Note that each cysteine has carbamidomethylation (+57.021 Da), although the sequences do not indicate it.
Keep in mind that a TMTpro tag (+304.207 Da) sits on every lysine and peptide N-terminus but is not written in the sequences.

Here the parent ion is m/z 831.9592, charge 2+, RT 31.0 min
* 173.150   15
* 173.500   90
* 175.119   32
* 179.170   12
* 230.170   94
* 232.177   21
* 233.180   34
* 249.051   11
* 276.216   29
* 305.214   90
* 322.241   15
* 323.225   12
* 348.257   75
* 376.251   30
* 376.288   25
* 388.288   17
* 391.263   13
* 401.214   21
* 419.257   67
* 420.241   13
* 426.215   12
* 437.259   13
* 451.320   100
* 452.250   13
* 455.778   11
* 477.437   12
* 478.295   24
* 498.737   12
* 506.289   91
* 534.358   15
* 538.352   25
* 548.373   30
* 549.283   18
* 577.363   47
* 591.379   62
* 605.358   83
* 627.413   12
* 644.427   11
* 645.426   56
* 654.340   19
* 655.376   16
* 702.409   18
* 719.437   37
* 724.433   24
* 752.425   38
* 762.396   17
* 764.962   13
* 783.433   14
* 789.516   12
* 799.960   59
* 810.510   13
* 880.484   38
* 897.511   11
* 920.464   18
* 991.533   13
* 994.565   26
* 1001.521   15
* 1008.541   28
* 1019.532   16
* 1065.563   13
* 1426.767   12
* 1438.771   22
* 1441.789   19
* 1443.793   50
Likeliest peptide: NSVFQQGM[+15.9949]K, confident, 99%
Molecular formula: C60[13C]14H121N15[15N]4O21S | Monoisotopic mass: 1661.9056 Da | Cleavages seen: 8 of 8 | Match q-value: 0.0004 | Order not shown by the fragments: none
Peak assignments:
451.320  y1
655.376  y3
783.433  y4
419.257  b1
506.289  b2
605.358  b3
752.425  b4
880.484  b5
1008.541  b6
1065.563  b7
534.358  y2-64
591.379  y3-64
719.437  y4-64
994.565  y6-64
391.263  a1
478.295  a2
577.363  a3
724.433  a4
799.960  prec-64^2
305.214  intact tag

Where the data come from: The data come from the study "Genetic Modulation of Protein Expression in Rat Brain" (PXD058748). The sample was obtained from Rattus norvegicus. Sample conditions: material: whole brain. The enzyme used for digestion was trypsin. Spectra were recorded on Orbitrap Fusion using HCD fragmentation.